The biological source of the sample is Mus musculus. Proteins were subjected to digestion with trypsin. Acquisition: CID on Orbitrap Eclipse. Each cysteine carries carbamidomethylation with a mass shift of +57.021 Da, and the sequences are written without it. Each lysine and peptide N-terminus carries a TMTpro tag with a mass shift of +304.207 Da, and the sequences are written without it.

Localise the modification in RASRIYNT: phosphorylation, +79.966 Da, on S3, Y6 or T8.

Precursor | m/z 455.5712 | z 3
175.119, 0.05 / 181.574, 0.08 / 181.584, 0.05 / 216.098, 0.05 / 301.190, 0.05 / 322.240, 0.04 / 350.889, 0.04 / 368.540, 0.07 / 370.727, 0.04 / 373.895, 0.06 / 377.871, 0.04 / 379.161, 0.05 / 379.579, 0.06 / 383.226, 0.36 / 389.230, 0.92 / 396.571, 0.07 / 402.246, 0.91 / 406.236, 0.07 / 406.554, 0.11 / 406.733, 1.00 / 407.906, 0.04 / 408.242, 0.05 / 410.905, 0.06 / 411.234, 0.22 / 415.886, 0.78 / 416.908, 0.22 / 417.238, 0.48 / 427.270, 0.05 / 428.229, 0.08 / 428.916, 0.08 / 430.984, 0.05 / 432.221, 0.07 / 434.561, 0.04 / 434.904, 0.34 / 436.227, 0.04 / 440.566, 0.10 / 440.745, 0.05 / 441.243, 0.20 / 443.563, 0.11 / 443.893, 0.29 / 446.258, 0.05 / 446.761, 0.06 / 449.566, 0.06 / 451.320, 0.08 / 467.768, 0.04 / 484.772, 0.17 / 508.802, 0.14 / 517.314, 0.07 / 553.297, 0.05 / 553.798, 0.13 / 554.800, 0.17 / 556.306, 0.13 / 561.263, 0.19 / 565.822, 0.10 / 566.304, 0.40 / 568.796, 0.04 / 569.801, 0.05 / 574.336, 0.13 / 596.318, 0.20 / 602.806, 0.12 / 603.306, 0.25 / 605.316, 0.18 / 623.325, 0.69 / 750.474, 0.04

S3 bears the modification, and the peptide is RAS(ph)RIYNT. When tested against b4++ at 428.229 and b5++ at 484.772, the placement at S3 holds and the placement at Y6 does not. S3 accounts for b5++ at 484.772, b6++ at 566.304 and b7++ at 623.325, which T8 cannot do.

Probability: 99%
Fragment annotation: 216.098 (y2-H2O); 301.190 (b3-H3PO4++); 379.161 (y3-H2O); 428.229 (b4++); 449.566 (parent-H2O+++); 484.772 (b5++); 517.314 (b6-H3PO4++); 566.304 (b6++); 574.336 (b7-H3PO4++); 623.325 (b7++)